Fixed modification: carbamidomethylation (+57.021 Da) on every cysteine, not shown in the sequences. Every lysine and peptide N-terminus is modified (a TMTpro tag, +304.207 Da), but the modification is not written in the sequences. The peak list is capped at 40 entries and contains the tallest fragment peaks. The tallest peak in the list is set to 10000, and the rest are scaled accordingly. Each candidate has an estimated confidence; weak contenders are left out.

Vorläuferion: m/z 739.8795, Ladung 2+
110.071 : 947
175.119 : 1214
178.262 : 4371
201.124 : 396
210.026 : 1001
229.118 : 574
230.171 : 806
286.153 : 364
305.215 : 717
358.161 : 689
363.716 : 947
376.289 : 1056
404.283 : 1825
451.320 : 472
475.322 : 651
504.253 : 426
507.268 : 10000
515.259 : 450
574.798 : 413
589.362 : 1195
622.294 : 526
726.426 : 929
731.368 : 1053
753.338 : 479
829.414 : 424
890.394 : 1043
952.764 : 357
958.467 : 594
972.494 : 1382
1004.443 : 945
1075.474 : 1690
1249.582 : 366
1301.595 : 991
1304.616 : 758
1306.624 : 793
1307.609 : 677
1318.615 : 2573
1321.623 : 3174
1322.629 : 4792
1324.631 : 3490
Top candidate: VANHMDGFQR, confident
PTMs: only the fixed ones
Calculated monoisotopic mass: 1477.7421 Da
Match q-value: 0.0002
Source protein: Phosphatidylinositol-3-phosphatase SAC1 (Sacm1l, Q9EP69)
Position in protein: 281-290
Species: Mus musculus
Measured neutral mass: 1477.744 Da
Order taken from the database: F8-Q9
Fragment annotation: 110.071 immonium H, 175.119 y(1), 286.153 y(2)-NH3, 305.215 whole tag, 376.289 a(1), 404.283 b(1), 475.322 b(2), 507.268 y(4), 515.259 b(7)^2, 589.362 b(3), 622.294 y(5), 726.426 b(4), 731.368 p-NH3^2, 753.338 y(6), 890.394 y(7), 972.494 b(6), 1004.443 y(8), 1075.474 y(9)

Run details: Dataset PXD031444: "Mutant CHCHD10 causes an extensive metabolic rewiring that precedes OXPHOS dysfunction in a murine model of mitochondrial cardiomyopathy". Sample: Mus musculus. Conditions of this sample: material: heart. The protein sample was treated with trypsin for digestion. Which instrument and fragmentation? Orbitrap Fusion Lumos and HCD.